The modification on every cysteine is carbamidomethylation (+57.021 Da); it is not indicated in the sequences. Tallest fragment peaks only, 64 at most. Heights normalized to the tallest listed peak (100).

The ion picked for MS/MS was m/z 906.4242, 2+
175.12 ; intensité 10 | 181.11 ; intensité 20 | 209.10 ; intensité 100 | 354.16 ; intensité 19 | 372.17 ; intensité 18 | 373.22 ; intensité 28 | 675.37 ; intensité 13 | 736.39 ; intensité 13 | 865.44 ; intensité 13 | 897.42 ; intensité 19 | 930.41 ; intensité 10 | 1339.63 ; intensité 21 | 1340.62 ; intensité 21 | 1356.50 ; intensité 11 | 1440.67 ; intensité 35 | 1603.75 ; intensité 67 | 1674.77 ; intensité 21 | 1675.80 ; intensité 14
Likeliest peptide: HAYTSCNIEYSIPTR (0.99)
Modified residues: only the fixed ones
Calculated monoisotopic mass: 1810.8308 Da
Precursor mass error: +1.7 ppm
Explained intensity: 85%
Cleavages seen: 8 of 14
Observed mass: 1810.834 Da
Peptide ends: one end was not made by the enzyme
Residues whose order the peaks leave open: S5-I8, Y10-I12, P13-T14
Fragment matches: y1 = 175.12 | a2 = 181.11 | b2 = 209.10 | b3-H2O = 354.16 | b3 = 372.17 | y3 = 373.22 | y6 = 736.39 | y7 = 865.44 | precursor-H2O^2 = 897.42 | y11 = 1339.63 | y12 = 1440.67 | y13 = 1603.75 | y14 = 1674.77

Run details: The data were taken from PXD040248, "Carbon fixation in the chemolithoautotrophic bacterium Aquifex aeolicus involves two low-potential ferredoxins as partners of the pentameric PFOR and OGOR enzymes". Origin (species): Aquifex aeolicus. Conditions of this sample: strain: VF5; material: cells; medium: SME mineral medium with thiosulfate under H2/CO2; time: late exponential phase; extract: total protein extract (5% SDS), S-Trap digestion. Proteins were digested with trypsin. Tandem mass spectra were obtained on Q Exactive by means of HCD fragmentation.